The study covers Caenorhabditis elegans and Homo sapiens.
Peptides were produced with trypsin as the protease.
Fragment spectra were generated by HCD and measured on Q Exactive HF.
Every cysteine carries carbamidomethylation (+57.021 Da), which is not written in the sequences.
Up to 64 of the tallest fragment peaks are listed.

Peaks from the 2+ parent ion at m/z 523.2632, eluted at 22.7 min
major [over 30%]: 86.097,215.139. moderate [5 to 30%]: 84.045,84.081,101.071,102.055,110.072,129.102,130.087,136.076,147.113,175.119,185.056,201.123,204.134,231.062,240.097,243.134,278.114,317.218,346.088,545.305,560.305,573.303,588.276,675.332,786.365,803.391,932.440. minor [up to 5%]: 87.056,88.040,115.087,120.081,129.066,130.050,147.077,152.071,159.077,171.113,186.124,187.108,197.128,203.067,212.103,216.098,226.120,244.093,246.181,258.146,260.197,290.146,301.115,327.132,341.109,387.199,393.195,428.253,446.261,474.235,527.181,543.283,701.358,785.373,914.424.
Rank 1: IEQDNEGLK
Confidence: 0.99
Formula: C43H72N12O18
Explained intensity: 67%
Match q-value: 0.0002
Source protein: MYOsin heavy chain structural genes (myo-5, Q21000)
Residues: 953-961
Organism: Caenorhabditis elegans
Measured neutral mass: 1044.512 Da
Residues whose order the peaks leave open: none
Fragment annotation:
84.045	imm. E-H2O
84.081	imm. K-NH3
86.097	imm. L/I
87.056	imm. N
88.040	imm. D
101.071	imm. Q
102.055	imm. E
129.102	y1-H2O
130.087	y1-NH3
147.113	y1
171.113	int. GL
215.139	a2
216.098	int. QD-CO
243.134	b2
244.093	int. QD
260.197	y2
301.115	int. NEG
317.218	y3
393.195	y7-H2O++
428.253	y4-H2O
446.261	y4
543.283	y5-NH3
560.305	y5
675.332	y6
785.373	y7-H2O
786.365	y7-NH3
803.391	y7
914.424	y8-H2O
932.440	y8
Likely co-fragmented peptide: DDDLNSPDR, 2+, precursor 523.72. Ions: y1 175.119, b2 231.062, y2 290.146, b3 346.088, y3 387.199, y4 474.235, y5 588.276, y6 701.358